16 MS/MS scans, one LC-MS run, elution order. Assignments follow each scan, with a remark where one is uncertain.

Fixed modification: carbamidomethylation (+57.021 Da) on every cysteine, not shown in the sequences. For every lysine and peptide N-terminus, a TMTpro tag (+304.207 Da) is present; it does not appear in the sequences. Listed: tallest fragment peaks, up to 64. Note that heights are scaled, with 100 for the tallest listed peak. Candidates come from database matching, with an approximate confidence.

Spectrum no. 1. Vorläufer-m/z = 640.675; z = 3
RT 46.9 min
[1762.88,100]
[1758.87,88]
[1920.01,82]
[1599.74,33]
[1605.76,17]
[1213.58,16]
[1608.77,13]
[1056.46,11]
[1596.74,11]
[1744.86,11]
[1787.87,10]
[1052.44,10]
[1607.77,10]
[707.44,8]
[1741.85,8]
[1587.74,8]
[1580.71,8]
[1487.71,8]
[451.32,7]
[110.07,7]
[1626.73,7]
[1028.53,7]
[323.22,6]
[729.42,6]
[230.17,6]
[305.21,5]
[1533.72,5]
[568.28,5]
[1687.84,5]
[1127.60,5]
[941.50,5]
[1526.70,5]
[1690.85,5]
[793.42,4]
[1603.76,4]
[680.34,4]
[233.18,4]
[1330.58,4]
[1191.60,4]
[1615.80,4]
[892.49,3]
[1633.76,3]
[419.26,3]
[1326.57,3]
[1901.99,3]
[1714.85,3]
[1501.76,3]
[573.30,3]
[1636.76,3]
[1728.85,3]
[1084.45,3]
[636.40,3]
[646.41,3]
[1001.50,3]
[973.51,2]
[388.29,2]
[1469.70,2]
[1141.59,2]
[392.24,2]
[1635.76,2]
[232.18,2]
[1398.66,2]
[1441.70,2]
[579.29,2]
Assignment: NCTIVSPDAGGAK + a sodium ion in place of a proton (+21.982 Da) (site open) (low, 40%)
Peak annotations: 305.21 intact tag, 419.26 b1, 451.32 y1, 579.29 b2, 636.40 y4, 680.34 b3, 707.44 y5, 793.42 b4, 892.49 b5, 941.50 y7, 1028.53 y8, 1127.60 y9, 1213.58 b8, 1398.66 b11, 1441.70 a12, 1469.70 b12, 1501.76 y12, 1920.01 precursor

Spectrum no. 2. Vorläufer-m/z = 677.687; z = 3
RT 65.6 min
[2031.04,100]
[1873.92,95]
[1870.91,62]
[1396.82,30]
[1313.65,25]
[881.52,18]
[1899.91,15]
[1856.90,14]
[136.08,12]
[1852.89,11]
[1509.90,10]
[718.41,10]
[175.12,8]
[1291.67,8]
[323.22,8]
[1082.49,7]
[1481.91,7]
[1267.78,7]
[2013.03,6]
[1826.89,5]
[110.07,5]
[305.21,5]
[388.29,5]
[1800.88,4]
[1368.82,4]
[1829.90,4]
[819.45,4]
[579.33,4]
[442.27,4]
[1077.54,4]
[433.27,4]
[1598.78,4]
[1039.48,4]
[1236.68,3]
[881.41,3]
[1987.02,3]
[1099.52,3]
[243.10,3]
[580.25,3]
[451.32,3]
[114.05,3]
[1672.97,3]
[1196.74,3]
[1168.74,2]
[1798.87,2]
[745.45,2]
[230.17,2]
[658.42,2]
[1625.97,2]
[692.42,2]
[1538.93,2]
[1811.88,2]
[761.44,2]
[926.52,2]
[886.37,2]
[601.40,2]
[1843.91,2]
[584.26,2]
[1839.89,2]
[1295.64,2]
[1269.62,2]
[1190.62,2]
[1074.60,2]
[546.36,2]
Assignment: QIGDTLPVSCTISASR plus a sodium ion in place of a proton (+21.982 Da), site not determined (low, 40%)
Peak annotations: 175.12 y1, 305.21 intact tag, 433.27 b1, 546.36 b2, 881.41 y8, 1077.54 y10, 1190.62 y11, 1291.67 y12, 1598.78 y15, 1839.89 b15-17, 2031.04 precursor

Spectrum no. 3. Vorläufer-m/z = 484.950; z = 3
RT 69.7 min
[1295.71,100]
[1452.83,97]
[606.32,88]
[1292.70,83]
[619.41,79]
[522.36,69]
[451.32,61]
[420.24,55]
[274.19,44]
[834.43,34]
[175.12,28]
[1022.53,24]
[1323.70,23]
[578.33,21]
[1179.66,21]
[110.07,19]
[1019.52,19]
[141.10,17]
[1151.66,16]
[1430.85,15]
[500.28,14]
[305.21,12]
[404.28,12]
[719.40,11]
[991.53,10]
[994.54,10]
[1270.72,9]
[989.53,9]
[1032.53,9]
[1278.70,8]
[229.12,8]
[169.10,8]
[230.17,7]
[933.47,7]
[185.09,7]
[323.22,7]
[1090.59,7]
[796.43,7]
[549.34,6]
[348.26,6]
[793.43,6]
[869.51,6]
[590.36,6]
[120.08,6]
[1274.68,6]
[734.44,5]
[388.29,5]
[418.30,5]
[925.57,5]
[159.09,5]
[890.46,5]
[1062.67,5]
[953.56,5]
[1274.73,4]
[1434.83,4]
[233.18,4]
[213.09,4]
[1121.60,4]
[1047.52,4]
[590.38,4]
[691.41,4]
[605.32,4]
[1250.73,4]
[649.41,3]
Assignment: VVSLVEPEVR with a sodium ion in place of a proton (+21.982 Da); the site is not settled (very low, 30%)
Peak annotations: 175.12 y1, 274.19 y2, 305.21 intact tag, 404.28 b1, 500.28 y4, 590.38 b3, 925.57 a6, 933.47 y8-17, 953.56 b6, 1032.53 y9-17, 1151.66 a8, 1179.66 b8, 1452.83 precursor

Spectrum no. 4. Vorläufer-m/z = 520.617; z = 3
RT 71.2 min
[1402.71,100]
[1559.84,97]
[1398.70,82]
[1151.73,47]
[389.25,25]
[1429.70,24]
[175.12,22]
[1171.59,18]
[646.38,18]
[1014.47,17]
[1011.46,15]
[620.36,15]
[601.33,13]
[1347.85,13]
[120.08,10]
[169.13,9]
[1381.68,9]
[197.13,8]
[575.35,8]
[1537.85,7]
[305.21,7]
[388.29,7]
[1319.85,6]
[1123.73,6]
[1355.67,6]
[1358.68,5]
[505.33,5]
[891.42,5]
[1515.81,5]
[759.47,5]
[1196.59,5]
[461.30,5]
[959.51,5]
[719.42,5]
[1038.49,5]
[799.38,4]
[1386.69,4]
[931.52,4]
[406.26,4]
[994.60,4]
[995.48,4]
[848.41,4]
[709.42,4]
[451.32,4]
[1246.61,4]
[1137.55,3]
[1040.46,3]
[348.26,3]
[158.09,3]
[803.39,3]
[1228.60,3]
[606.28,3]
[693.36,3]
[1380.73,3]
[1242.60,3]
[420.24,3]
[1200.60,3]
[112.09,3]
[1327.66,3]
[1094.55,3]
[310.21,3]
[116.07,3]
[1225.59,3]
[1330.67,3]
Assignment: TVFGVEPDLTR with a sodium ion in place of a proton (+21.982 Da); the site is not settled (high, 90%)
Peak annotations: 112.09 imm(R-17), 120.08 imm(F), 158.09 y1-17, 175.12 y1, 305.21 intact tag, 389.25 y3, 406.26 b1, 505.33 b2, 601.33 y5, 709.42 b4, 891.42 y8-17, 931.52 a6, 959.51 b6, 1038.49 y9-17, 1137.55 y10-17, 1171.59 b8, 1559.84 precursor

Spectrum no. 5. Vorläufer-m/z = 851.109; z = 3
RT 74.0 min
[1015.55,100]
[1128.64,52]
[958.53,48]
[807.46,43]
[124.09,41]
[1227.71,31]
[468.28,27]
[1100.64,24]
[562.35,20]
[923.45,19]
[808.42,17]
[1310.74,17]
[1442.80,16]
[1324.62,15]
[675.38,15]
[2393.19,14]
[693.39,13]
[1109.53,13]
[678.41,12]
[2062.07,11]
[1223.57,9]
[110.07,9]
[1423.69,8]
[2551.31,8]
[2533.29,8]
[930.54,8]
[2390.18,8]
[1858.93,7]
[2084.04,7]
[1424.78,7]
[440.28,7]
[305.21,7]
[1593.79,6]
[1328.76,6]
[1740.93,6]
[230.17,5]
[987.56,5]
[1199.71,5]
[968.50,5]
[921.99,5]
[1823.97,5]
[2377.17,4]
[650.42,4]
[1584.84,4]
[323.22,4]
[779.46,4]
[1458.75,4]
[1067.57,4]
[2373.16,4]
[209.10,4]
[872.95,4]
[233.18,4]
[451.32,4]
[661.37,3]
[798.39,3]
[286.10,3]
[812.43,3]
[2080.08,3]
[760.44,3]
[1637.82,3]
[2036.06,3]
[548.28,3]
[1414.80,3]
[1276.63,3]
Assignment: YPIEHGIITNWDDME(-h2o)K (high, 90%)
Elemental formula: C104[13C]14H177N23[15N]4O33S
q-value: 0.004
Peak annotations: 110.07 imm(H), 305.21 intact tag, 440.28 a1, 451.32 y1, 468.28 b1, 562.35 y2, 650.42 a3, 675.38 y3-18, 678.41 b3, 693.39 y3, 779.46 a4, 807.46 b4, 808.42 y4, 923.45 y5, 1109.53 y6, 1199.71 a8, 1223.57 y7, 1227.71 b8, 1310.74 b9-18, 1324.62 y8, 1328.76 b9, 1414.80 a10, 1424.78 b10-18, 1442.80 b10, 1858.93 b13, 2084.04 y15, 2551.31 precursor

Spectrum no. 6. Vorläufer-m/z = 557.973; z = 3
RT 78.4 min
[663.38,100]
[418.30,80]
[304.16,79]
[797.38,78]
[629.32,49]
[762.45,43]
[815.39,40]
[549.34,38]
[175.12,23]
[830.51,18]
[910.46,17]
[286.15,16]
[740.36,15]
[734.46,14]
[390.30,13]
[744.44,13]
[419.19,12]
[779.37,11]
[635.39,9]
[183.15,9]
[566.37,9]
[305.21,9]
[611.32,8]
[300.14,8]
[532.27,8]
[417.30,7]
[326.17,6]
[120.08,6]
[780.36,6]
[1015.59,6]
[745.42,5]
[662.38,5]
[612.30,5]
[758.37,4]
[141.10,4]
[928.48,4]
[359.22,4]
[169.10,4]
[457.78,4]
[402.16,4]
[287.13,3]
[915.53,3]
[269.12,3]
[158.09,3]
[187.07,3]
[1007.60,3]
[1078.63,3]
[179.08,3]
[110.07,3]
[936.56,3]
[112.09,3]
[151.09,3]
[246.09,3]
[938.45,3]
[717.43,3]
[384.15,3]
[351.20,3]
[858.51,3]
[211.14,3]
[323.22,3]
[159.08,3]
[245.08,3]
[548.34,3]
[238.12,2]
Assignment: unassigned

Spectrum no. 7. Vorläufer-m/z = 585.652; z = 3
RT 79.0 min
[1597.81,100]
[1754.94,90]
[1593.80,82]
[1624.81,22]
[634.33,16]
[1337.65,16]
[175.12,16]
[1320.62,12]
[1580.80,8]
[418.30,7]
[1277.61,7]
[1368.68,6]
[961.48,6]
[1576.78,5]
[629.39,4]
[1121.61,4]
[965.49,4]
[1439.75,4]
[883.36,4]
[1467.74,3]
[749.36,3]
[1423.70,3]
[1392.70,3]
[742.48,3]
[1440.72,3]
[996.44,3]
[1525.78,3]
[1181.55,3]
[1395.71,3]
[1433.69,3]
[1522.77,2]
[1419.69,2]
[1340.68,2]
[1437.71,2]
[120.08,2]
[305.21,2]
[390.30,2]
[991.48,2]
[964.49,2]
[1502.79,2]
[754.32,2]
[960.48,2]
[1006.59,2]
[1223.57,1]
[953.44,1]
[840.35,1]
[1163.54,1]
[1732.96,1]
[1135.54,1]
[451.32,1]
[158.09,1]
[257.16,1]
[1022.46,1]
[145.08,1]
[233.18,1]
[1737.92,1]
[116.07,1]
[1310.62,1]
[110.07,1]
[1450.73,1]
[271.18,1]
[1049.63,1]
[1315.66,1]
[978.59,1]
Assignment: IPGGIIEDSCVLR with a sodium ion in place of a proton (+21.982 Da); the site is not settled (high, 90%)
Protein: T-complex protein 1 subunit gamma (Cct3, Q6P502)
Peak annotations: 158.09 y1-17, 175.12 y1, 271.18 y2-17, 305.21 intact tag, 390.30 a1, 418.30 b1, 629.39 b4, 634.33 y5, 742.48 b5, 749.36 y6, 883.36 y7-17, 978.59 a7, 996.44 y8-17, 1006.59 b7, 1121.61 b8, 1223.57 y11-17, 1320.62 y12-17, 1337.65 y12, 1340.68 a10, 1368.68 b10, 1439.75 a11, 1467.74 b11, 1754.94 precursor

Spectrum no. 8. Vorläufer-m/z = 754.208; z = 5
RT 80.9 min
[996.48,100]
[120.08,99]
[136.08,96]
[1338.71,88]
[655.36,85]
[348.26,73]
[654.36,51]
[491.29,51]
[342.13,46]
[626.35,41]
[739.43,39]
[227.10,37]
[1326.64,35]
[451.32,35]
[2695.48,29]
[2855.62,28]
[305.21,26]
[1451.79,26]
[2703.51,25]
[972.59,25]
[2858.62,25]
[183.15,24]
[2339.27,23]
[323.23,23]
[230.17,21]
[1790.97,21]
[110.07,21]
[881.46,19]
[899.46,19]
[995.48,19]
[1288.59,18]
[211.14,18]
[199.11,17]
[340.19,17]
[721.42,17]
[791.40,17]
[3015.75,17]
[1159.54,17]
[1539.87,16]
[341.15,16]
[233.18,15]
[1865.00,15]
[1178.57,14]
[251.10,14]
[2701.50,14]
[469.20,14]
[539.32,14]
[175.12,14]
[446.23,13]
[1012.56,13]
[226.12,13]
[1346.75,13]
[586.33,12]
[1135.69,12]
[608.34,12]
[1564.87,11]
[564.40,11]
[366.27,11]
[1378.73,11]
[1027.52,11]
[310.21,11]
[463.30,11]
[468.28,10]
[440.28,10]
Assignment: YASICQQNGIVPIVEPEILPD(-h2o)GDHDLKR (very low, 20%); YASICQQNGIVPIVEPEILPDGD(-h2o)HDLKR (very low, 20%)
Same sequence; the site is what is uncertain.
Peak annotations for the first candidate: 110.07 imm(H), 136.08 imm(Y), 175.12 y1, 305.21 intact tag, 310.21 int(IVP), 340.19 int(PEI), 440.28 a1, 468.28 b1, 539.32 b2, 608.34 b3-18, 626.35 b3, 721.42 b4-18, 739.43 b4, 881.46 b5-18, 899.46 b5, 972.59 y5, 1027.52 b6, 1326.64 b9, 1338.71 y9, 1451.79 y10, 1564.87 y11, 1790.97 y13

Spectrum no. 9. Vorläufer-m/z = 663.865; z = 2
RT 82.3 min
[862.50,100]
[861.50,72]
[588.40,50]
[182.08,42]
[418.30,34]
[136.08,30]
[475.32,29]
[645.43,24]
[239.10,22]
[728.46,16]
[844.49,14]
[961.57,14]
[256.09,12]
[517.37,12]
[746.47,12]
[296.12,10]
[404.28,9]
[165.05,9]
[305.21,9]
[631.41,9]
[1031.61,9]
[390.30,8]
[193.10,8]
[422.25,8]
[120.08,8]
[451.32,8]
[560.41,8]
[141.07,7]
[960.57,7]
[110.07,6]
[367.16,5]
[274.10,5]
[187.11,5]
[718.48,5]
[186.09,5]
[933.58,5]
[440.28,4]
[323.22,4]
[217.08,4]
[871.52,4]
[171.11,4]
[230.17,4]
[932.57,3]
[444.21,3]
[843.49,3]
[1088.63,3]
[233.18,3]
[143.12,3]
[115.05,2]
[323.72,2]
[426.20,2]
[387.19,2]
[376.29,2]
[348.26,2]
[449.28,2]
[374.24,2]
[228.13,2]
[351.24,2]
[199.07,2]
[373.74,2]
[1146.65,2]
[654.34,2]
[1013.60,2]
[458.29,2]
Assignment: IGLGTDVAGGY (very high, 99%)
Elemental formula: C53[13C]7H96N12[15N]2O19
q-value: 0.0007
Protein: Guanine deaminase (Gda, Q9WTT6)
Peak annotations: 115.05 int(GG), 136.08 imm(Y), 143.12 int(GL-28), 171.11 int(GL), 182.08 y1, 186.09 int(AGG), 199.07 int(TD-18), 217.08 int(TD), 228.13 int(GLG), 239.10 y2, 256.09 int(GTD-18), 274.10 int(GTD), 296.12 y3, 305.21 intact tag, 367.16 y4, 387.19 int(LGTD), 390.30 a1, 418.30 b1, 475.32 b2, 560.41 a3, 588.40 b3, 645.43 b4, 718.48 a5, 728.46 b5-18, 746.47 b5, 843.49 b6-18, 861.50 b6, 932.57 a7, 960.57 b7, 1013.60 b8-18, 1031.61 b8, 1088.63 b9

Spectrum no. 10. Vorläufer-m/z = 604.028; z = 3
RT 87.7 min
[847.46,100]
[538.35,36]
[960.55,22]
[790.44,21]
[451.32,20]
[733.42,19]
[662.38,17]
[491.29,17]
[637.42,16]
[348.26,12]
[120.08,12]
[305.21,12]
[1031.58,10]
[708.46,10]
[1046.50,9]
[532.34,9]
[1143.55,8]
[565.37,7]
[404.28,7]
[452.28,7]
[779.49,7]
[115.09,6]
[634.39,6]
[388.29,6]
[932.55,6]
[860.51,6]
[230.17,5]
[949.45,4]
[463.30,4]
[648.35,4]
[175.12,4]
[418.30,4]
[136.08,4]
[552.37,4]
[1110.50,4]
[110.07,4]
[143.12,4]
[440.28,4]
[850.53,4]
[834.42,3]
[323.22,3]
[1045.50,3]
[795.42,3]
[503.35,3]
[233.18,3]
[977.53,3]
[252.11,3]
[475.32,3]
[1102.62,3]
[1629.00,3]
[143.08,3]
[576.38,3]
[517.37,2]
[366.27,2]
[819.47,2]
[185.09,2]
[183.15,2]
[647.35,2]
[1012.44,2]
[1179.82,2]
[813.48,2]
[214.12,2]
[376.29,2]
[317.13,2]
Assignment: D(-h2o)FLAGGIAAAVSK (high, 85%)
Elemental formula: C71[13C]14H138N16[15N]4O22
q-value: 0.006
Protein: ADP/ATP translocase 1 (Slc25a4, Q05962)
Peak annotations: 115.09 int(AA-28), 120.08 imm(F), 143.08 int(AA), 214.12 int(AAA), 305.21 intact tag, 451.32 y1, 538.35 y2, 634.39 a3, 637.42 y3, 662.38 b3, 708.46 y4, 733.42 b4, 779.49 y5, 790.44 b5, 819.47 a6, 847.46 b6, 850.53 y6, 932.55 a7, 960.55 b7, 1031.58 b8, 1102.62 b9

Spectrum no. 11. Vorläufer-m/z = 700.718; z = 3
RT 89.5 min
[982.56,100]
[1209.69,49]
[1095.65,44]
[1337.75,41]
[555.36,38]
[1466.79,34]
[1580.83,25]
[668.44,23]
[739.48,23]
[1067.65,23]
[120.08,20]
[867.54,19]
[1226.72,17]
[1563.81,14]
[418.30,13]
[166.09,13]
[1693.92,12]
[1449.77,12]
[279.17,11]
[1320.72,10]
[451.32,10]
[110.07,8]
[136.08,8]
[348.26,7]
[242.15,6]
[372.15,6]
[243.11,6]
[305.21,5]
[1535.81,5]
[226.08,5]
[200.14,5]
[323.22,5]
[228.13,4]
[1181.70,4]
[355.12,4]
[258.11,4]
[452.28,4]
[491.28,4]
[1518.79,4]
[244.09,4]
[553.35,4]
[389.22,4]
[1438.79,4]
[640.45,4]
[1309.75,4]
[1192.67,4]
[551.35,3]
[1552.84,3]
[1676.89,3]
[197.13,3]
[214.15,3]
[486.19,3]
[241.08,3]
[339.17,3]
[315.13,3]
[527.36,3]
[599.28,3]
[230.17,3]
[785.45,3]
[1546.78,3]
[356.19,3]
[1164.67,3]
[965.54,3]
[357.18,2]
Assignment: LHIAQDINQENLQLF (very high, 99%)
Elemental formula: C88[13C]7H151N23[15N]2O28
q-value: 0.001
Peak annotations: 110.07 imm(H), 120.08 imm(F), 166.09 y1, 200.14 int(IN-28), 214.15 int(LQ-28), 228.13 int(IN), 242.15 int(LQ), 243.11 int(NQ), 244.09 int(QD), 279.17 y2, 305.21 intact tag, 315.13 int(AQD), 356.19 int(INQ), 357.18 int(QDI), 372.15 int(NQE), 389.22 y3-18, 418.30 b1, 486.19 int(NQEN), 527.36 a2, 555.36 b2, 640.45 a3, 668.44 b3, 739.48 b4, 867.54 b5, 965.54 b6-17, 982.56 b6, 1067.65 a7, 1095.65 b7, 1181.70 a8, 1192.67 b8-17, 1209.69 b8, 1309.75 a9, 1320.72 b9-17, 1337.75 b9, 1438.79 a10, 1449.77 b10-17, 1466.79 b10, 1552.84 a11, 1563.81 b11-17, 1580.83 b11, 1676.89 b12-17, 1693.92 b12

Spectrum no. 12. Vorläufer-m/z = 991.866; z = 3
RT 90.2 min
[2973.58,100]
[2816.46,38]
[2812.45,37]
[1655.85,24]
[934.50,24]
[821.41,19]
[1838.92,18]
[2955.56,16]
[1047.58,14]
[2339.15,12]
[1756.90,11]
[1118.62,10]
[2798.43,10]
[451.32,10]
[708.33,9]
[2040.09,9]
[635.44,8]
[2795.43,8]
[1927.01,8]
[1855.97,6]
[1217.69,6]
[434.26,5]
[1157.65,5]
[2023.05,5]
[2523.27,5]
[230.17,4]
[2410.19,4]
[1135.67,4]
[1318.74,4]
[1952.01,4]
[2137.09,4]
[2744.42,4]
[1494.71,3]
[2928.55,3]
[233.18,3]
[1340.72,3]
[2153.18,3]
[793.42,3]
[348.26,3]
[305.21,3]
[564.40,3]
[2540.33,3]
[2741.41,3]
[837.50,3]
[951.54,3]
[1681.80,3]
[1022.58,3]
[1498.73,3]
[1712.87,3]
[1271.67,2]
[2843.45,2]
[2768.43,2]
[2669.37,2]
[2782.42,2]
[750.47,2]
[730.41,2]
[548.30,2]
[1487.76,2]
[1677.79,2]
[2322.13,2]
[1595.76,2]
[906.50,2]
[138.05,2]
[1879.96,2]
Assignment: ENCLILAVTPANTDLANSDALK and a sodium ion in place of a proton (+21.982 Da), position not fixed by the fragments (high, 90%)
Protein: Dynamin-3 (Dnm3, Q08877)
Peak annotations: 305.21 intact tag, 434.26 b1, 451.32 y1, 548.30 b2, 564.40 y2, 635.44 y3, 708.33 b3, 750.47 y4, 793.42 a4, 821.41 b4, 837.50 y5, 906.50 a5, 934.50 b5, 951.54 y6, 1022.58 y7, 1047.58 b6, 1118.62 b7, 1135.67 y8, 1217.69 b8, 1318.74 b9, 1487.76 y11, 1655.85 y13, 1756.90 y14, 1838.92 b14, 1855.97 y15, 1927.01 y16, 1952.01 b15, 2023.05 b16, 2040.09 y17, 2137.09 b17, 2153.18 y18, 2322.13 b19-17, 2339.15 b19, 2410.19 b20, 2523.27 b21, 2540.33 y21, 2973.58 precursor

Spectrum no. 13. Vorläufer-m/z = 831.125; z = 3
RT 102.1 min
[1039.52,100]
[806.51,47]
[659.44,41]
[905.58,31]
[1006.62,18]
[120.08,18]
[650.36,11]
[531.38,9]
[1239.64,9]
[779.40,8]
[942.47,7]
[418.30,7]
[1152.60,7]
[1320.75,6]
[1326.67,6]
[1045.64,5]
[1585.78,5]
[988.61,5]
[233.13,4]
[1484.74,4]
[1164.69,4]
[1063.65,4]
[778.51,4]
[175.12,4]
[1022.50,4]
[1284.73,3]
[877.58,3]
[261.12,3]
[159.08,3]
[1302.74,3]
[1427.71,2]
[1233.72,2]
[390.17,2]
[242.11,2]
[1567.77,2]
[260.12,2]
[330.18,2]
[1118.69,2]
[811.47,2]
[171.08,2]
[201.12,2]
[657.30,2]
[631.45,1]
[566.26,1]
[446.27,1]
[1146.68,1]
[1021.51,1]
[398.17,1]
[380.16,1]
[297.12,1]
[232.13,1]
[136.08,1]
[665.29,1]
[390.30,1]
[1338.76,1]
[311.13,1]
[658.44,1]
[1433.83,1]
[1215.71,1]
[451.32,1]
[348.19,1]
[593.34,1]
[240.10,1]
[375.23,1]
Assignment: LLQFVTGTSSIPYEGFASLR isolated at M+1 (very high, 99%)
Elemental formula: C109[13C]7H181N25[15N]2O33
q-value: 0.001
Protein: HECT-type E3 ubiquitin transferase (Hecw2, D4ADD3)
Peak annotations: 120.08 imm(F), 136.08 imm(Y), 159.08 int(TG), 175.12 y1, 201.12 int(VT), 233.13 int(PY-28), 242.11 int(TGT-18), 260.12 int(TGT), 261.12 int(PY), 330.18 int(FVT-18), 348.19 int(FVT), 375.23 y3, 390.17 int(PYE), 390.30 a1, 418.30 b1, 446.27 y4, 531.38 b2, 593.34 y5, 631.45 a3, 650.36 y6, 659.44 b3, 665.29 int(PYEGFA), 778.51 a4, 779.40 y7, 806.51 b4, 877.58 a5, 905.58 b5, 942.47 y8, 988.61 b6-18, 1006.62 b6, 1021.51 y9-18, 1022.50 y9-17, 1039.52 y9, 1045.64 b7-18, 1063.65 b7, 1146.68 b8-18, 1152.60 y10, 1164.69 b8, 1233.72 b9-18, 1239.64 y11, 1320.75 b10-18, 1326.67 y12, 1338.76 b10, 1427.71 y13, 1433.83 b11-18, 1484.74 y14, 1567.77 y15-18, 1585.78 y15

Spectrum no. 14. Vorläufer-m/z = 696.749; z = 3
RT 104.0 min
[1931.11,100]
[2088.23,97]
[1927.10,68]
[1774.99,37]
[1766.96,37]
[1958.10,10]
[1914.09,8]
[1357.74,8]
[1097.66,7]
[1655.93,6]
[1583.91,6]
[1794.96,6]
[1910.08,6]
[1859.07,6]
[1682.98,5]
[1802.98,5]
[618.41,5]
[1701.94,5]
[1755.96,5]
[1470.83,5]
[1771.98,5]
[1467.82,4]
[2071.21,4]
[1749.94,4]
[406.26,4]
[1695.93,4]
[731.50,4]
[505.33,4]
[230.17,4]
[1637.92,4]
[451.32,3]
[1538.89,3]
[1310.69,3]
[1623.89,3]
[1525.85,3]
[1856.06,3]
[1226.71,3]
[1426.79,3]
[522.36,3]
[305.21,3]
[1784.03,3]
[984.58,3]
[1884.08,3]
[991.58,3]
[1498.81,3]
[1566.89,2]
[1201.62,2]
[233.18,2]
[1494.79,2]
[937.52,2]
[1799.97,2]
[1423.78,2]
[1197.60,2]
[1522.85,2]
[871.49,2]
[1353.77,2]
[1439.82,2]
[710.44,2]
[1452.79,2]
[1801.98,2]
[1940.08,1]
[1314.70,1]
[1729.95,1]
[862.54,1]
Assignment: no confident match

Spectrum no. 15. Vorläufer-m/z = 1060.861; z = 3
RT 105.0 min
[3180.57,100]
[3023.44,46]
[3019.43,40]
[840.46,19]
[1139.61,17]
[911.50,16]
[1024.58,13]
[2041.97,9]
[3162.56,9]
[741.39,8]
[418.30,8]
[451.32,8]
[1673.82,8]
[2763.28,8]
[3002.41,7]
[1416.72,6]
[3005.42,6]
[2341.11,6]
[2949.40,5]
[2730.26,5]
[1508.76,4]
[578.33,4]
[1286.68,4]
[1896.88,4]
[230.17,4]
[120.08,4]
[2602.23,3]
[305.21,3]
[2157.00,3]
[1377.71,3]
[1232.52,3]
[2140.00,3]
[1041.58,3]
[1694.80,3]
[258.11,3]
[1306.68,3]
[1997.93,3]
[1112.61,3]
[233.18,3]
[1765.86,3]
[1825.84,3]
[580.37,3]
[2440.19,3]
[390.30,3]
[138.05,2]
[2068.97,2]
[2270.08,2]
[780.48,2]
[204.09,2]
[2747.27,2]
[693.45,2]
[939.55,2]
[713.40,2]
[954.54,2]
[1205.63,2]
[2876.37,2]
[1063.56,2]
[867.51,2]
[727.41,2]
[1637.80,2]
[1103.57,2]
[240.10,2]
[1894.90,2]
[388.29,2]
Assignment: LCYVALDFEQEMATAASSSSLEK with a sodium ion in place of a proton (+21.982 Da) (unlocalised) (high, 90%)
Peak annotations: 120.08 imm(F), 305.21 intact tag, 390.30 a1, 418.30 b1, 451.32 y1, 578.33 b2, 580.37 y2, 693.45 y3, 713.40 a3, 741.39 b3, 780.48 y4, 840.46 b4, 867.51 y5, 911.50 b5, 954.54 y6, 1024.58 b6, 1041.58 y7, 1112.61 y8, 1139.61 b7, 1286.68 b8, 1637.80 y13, 1694.80 b11, 1765.86 y14, 1825.84 b12, 1894.90 y15, 1896.88 b13, 1997.93 b14, 2041.97 y16, 2068.97 b15, 2140.00 b16, 2157.00 y17, 2270.08 y18, 2341.11 y19, 2440.19 y20, 2730.26 b22, 2763.28 y22, 3180.57 precursor

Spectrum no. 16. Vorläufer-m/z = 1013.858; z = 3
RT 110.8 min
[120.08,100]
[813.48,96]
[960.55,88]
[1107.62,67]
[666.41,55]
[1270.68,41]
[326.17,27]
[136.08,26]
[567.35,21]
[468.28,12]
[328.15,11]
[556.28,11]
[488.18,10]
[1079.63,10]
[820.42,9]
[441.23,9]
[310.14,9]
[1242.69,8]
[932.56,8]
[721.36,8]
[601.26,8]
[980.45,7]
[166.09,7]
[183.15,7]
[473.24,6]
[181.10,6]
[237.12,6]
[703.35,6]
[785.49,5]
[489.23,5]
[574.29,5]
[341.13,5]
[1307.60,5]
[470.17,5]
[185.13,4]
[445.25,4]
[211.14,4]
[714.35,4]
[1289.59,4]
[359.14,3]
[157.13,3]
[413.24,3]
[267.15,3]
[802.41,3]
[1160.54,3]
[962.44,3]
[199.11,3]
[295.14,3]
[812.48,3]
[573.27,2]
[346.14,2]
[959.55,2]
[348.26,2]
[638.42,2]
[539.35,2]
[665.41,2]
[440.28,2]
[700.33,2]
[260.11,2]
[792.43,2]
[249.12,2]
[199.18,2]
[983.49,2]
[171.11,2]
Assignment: YVVFFFYPLDFTFVCPTEIIAF (high, 90%)
Elemental formula: C148[13C]7H212N24[15N]2O35S
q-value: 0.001
Protein: Peroxiredoxin-1 (Prdx1, Q63716)
Peak annotations: 120.08 imm(F), 136.08 imm(Y), 157.13 int(IA-28), 166.09 y1, 171.11 int(PT-28), 181.10 int(PT-18), 183.15 int(PL-28), 185.13 int(IA), 199.11 int(PT), 211.14 int(PL), 237.12 y2, 249.12 int(FT), 260.11 int(VC), 267.15 int(FF-28), 295.14 int(FF), 310.14 int(PTE-18), 326.17 int(PLD), 328.15 int(PTE), 341.13 int(CPT-18), 359.14 int(CPT), 440.28 a1, 441.23 int(PTEI), 468.28 b1, 473.24 int(PLDF), 488.18 int(CPTE), 489.23 int(YPLD), 539.35 a2, 567.35 b2, 574.29 int(PLDFT), 638.42 a3, 666.41 b3, 721.36 int(PLDFTF), 785.49 a4, 813.48 b4, 932.56 a5, 960.55 b5, 1079.63 a6, 1107.62 b6, 1242.69 a7, 1270.68 b7

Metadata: Derived from Rattus norvegicus. The protein sample was treated with trypsin for digestion. Instrument for these spectra: Q Exactive HF.